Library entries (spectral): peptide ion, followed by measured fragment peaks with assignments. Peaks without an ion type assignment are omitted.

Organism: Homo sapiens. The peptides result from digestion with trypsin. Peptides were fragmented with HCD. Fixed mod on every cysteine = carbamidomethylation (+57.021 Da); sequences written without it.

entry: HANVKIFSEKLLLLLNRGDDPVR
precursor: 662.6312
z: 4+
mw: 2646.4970
110.072[10] (imm H)
120.081[1] (imm F)
175.119[10] (y1)
181.108[4] (a2)
209.103[19] (b2)
305.136[4] (b3-H2O)
323.146[2] (b3)
323.194[2] (b6-H2O++)
332.200[2] (b6++)
353.231[3] (y3-H2O)
354.209[2] (y3-NH3)
371.240[100] (y3)
394.217[2] (a4)
422.213[8] (b4)
440.244[1] (b8-H2O++)
486.267[11] (y4)
513.771[2] (b9++)
521.276[3] (y9++)
550.309[3] (b5)
577.819[16] (b10++)
625.358[3] (b11-H2O++)
634.361[14] (b11++)
634.862[14] (b11++ isotope)
645.382[3] (b6-H2O)
658.130[5] (precursor-H2O++++)
658.386[8] (precursor-H2O++++ isotope)
690.902[17] (b12++)
700.073[2] (y18+++)
721.420[2] (b19+++)
721.754[4] (b19+++ isotope)
747.443[18] (b13++)
747.945[19] (b13++ isotope)
759.763[20] (b20+++)
803.989[3] (b14++)
804.487[4] (b14++ isotope)
810.458[2] (b7)
811.488[5] (y14++)
813.809[6] (y21+++)
837.487[5] (y22+++)
860.523[2] (b15++)
876.011[2] (y15++)
919.526[6] (y16++)
993.067[4] (y17++)
1026.534[3] (b9)
1049.598[3] (y18++)
Estimated probability: 0.99

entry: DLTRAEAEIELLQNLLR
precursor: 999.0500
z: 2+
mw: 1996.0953
101.072[18] (imm Q)
102.056[10] (imm E)
112.088[10] (imm R-NH3)
158.092[12] (y1-NH3)
175.119[78] (y1)
197.129[11] (internal-LT-H2O)
199.181[17] (internal-LL-CO)
200.139[10] (internal-NL-CO)
201.123[35] (a2)
215.139[19] (internal-LT)
227.175[15] (internal-LL)
228.135[15] (internal-NL)
229.118[22] (b2)
242.150[12] (internal-LQ)
243.135[16] (internal-EI)
271.176[11] (y2-NH3)
288.202[12] (y2)
401.284[10] (y3)
486.268[18] (b4)
686.343[16] (b6)
869.559[20] (y7)
886.422[23] (b8)
941.542[100] (y16++)
990.058[11] (precursor-H2O++)
990.548[36] (precursor-NH3++)
1111.693[26] (y9)
1128.551[31] (b10)
1240.728[19] (y10)
1241.639[20] (b11)
1311.766[28] (y11)
1354.722[13] (b12)
1440.820[12] (y12)
1511.852[19] (y13)
Estimated probability: 0.90